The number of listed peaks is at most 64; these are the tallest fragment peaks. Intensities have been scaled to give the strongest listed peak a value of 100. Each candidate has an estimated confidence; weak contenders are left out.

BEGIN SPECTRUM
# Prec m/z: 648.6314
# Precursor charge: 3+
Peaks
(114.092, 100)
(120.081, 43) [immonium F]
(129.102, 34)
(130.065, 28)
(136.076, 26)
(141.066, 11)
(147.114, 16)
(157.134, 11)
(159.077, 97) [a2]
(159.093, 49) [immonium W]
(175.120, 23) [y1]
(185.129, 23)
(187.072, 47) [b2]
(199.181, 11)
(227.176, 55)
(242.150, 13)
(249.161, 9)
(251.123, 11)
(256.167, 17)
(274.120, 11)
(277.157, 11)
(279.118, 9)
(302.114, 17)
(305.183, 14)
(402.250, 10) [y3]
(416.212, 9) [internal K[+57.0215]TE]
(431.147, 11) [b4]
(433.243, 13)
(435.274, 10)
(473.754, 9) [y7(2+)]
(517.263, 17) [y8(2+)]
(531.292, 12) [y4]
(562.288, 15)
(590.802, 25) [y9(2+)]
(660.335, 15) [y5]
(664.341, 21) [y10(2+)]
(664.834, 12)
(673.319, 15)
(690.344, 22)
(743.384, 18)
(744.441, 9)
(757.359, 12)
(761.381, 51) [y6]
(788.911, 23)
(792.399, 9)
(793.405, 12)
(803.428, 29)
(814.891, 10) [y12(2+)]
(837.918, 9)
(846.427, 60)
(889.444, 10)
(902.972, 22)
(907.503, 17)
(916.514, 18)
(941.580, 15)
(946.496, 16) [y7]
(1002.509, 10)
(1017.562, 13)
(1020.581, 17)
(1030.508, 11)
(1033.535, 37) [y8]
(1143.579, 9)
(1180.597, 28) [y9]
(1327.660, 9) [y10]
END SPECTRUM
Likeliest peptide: DAEDWFFSK[+57.0215]TEELNR
P(correct): 0.90
Calculated monoisotopic mass: 1942.8697 Da; Error: +1.4 ppm; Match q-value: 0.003; Source protein: Keratin, type I cytoskeletal 17 (KRT17, Q04695); Residues whose order the peaks leave open: D1-A2, L13-N14

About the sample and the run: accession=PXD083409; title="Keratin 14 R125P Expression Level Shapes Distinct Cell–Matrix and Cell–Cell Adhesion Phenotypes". The specimen is from Homo sapiens. Cells grown 72 h, crosslinked with DTBP, lysed in RIPA, cell bodies washed off, adhesion complexes scraped, acetone-precipitated, in-gel trypsin digested; nanoLC-MS/MS (UltiMate 3000, Q Exactive HF, 60 min gradient), Mascot/Scaffold spectral counting. Conditions of this sample: material: integrin adhesion complexes from keratinocytes; time: 72 h culture; extract: DTBP-crosslinked integrin adhesion complex isolation, in-gel trypsin digestion. The protease used was trypsin. Mass spectrometer: Q Exactive HF.